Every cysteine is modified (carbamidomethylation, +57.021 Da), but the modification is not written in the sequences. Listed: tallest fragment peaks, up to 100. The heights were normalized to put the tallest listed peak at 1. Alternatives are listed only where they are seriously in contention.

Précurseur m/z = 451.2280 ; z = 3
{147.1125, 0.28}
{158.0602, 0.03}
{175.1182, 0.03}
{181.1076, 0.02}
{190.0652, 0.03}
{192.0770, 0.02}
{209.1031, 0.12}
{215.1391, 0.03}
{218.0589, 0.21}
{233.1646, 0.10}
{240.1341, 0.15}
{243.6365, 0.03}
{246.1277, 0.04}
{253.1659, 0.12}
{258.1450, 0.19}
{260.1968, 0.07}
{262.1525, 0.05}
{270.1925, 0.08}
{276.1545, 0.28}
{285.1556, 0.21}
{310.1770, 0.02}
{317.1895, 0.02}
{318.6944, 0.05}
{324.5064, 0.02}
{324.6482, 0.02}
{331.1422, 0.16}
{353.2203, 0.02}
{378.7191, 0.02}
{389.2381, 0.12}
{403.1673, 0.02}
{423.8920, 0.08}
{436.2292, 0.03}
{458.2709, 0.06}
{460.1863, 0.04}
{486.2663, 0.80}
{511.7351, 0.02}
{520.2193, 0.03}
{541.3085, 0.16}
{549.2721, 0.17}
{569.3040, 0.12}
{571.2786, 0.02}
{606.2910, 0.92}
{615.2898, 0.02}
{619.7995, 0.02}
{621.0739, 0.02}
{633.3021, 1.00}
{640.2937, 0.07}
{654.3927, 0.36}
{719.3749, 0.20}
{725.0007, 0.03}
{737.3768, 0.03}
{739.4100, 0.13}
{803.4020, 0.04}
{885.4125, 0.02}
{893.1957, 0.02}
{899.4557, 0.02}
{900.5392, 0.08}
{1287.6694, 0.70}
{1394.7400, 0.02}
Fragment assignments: 147.1125 [y1], 190.0652 [int(GC-CO)], 218.0589 [int(GC)], 243.6365 [b4++], 253.1659 [b2-NH3], 258.1450 [y2-H2O], 270.1925 [b2], 276.1545 [y2], 331.1422 [int(IGC)], 389.2381 [y3], 403.1673 [int(CIE)], 458.2709 [a4], 460.1863 [int(GCIE)], 486.2663 [b4], 520.2193 [int(RSEM[Oxidation])], 549.2721 [y4], 569.3040 [b5-CH4SO], 606.2910 [y5], 615.2898 [b5-H2O], 619.7995 [y10++], 633.3021 [b5], 719.3749 [y6], 739.4100 [b7-CH4SO], 803.4020 [b7]
Likeliest peptide: IRSEM[Oxidation]IGCIEK
Estimated confidence: 0.99
Modified residues: oxidation on M5 | Elemental formula: C55H98N16O19S2 | Theoretical neutral mass: 1350.6636 Da | Precursor error: -1.0 ppm | Backbone bonds with an ion: 9 of 10 | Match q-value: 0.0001 | Protein: Small ribosomal subunit protein eS1 (rps-3A, P48154) | Protein positions: 162-172 | Precursor neutral mass: 1350.662 Da | Stretches of unproven order: S3-E4

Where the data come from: Source organism: Caenorhabditis elegans. Recorded for this sample: material: whole worm lysate, RNA bait pulldown; time: gravid adult; medium: NGM plates with E. coli HB101. The digestion used trypsin. The instrument in this experiment was Q Exactive. Note that fragments of known charge are reported as if singly charged.